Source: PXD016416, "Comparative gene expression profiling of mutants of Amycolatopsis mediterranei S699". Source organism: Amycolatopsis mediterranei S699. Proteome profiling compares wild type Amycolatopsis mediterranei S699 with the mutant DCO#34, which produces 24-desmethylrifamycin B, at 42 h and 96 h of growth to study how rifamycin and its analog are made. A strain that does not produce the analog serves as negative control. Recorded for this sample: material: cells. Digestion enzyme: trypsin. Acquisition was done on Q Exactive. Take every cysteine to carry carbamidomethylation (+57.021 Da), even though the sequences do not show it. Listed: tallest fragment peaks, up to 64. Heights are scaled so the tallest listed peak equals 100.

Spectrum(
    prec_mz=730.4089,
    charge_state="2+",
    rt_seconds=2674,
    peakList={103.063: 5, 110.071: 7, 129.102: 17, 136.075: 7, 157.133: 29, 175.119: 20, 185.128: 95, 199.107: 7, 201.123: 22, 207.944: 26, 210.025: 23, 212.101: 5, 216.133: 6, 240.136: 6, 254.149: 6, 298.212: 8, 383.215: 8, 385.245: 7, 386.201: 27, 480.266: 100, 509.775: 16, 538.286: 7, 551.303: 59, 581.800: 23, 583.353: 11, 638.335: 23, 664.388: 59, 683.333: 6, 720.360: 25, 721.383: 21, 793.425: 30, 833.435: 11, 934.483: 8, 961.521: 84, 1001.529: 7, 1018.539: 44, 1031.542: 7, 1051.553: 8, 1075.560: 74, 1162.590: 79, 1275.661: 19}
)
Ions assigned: 110.071 is imm. H, 157.133 is a2, 175.119 is y1, 185.128 is b2, 201.123 is internal-LS, 212.101 is internal-GGP, 240.136 is internal-APA, 298.212 is b3, 383.215 is y3, 385.245 is b4, 480.266 is y4, 509.775 is y10²⁺, 538.286 is y11²⁺, 551.303 is y5, 581.800 is y12²⁺, 638.335 is y13²⁺, 664.388 is y6, 793.425 is y7, 961.521 is y9, 1018.539 is y10, 1075.560 is y11, 1162.590 is y12, 1275.661 is y13
Sequences that fit:
1) IALSGGPAELAPAHR [90%]
Modified residues: none; Elemental formula: C64H106N20O19; Protein's organism: Amycolatopsis mediterranei; Neutral mass: 1458.803 Da; Order not shown by the fragments: I1-A2, P7-A8, A13-H14